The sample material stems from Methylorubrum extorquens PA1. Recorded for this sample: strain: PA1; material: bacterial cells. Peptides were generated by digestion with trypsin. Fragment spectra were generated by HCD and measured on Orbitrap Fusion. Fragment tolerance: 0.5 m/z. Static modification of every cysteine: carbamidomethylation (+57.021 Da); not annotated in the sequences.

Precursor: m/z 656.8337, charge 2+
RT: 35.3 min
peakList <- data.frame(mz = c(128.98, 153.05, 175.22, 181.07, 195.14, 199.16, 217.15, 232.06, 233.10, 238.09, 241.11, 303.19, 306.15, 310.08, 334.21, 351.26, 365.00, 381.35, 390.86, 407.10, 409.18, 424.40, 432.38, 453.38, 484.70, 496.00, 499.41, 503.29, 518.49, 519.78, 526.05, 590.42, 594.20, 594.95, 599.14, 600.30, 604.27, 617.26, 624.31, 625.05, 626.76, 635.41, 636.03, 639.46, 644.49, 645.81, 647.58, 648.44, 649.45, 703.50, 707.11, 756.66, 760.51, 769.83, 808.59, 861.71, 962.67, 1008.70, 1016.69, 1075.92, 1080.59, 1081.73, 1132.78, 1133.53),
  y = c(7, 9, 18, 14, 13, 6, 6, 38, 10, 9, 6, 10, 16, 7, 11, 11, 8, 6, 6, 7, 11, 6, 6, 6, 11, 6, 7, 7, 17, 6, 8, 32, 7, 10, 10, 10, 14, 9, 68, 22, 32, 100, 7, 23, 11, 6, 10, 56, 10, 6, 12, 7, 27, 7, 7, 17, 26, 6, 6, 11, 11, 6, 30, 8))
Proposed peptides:
1. [Carbamyl]-HGLTTGISAEQR | strong
PTMs: carbamylation on the N-terminus | Formula: C53H89N19O20 | Calculated monoisotopic mass: 1311.6531 Da | Mass error: -0.2 ppm | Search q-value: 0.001 | Order not fixed by the main ion series: none
Assignments: {"y1 +R": 175.22, "y2 +Q": 303.19, "y3 +E": 432.38, "y4 +A": 503.29, "y5 +S": 590.42, "y6 +I": 703.50, "y7 +G": 760.51, "y8 +T": 861.71, "y9 +T": 962.67, "y10 +L": 1075.92, "y11 +G": 1132.78, "b1 +[Carbamyl]-H": 181.07, "b2 +G": 238.09, "b3 +L": 351.26, "a1": 153.05, "a4": 424.40}